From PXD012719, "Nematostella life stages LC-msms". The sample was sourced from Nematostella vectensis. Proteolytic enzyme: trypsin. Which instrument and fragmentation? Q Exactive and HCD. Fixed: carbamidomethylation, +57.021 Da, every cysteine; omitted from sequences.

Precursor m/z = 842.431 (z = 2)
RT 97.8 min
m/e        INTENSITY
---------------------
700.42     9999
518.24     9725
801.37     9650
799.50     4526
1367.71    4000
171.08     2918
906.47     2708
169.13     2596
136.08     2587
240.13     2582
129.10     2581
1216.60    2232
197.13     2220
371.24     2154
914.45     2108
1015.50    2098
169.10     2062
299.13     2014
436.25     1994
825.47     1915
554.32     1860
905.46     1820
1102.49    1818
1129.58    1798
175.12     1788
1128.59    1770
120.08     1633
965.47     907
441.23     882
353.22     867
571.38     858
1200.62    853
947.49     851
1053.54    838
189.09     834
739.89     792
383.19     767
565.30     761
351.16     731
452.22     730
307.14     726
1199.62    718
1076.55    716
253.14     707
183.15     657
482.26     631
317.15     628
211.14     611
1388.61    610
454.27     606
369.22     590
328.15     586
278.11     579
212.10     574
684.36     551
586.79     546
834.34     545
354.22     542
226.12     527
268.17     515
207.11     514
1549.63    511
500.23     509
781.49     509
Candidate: STQPAALTLPWPNCK
Estimated confidence: 99%
Alternative assignments: -
Elemental formula: C75H118N20O22S; Share of listed intensity explained: 42%; Backbone bonds with an ion: 9 of 14; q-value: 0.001; Protein: Sushi domain-containing protein (NEMVEDRAFT_v1g232579, A7S1U3); Position in protein: 74-88; Species: Nematostella vectensis; Cleavage: one end was not made by the enzyme; Order taken from the database: S1-T2, P4-A5, P10-W11, P12-N13, C14-K15
Ion assignments:
y2	307.14
y4	518.24
y6	801.37
y7	914.45
y8	1015.50
y9	1128.59
y10	1199.62
y12	1367.71
y12++	684.36
b2	189.09
b3	317.15
y1-H2O	129.10
y4-H2O	500.23
y13-NH3++	739.89
b2-H2O	171.08
b3-H2O	299.13
internal PAA	240.13
internal PAAL	353.22
internal PAALT	454.27
y10 13C	1200.62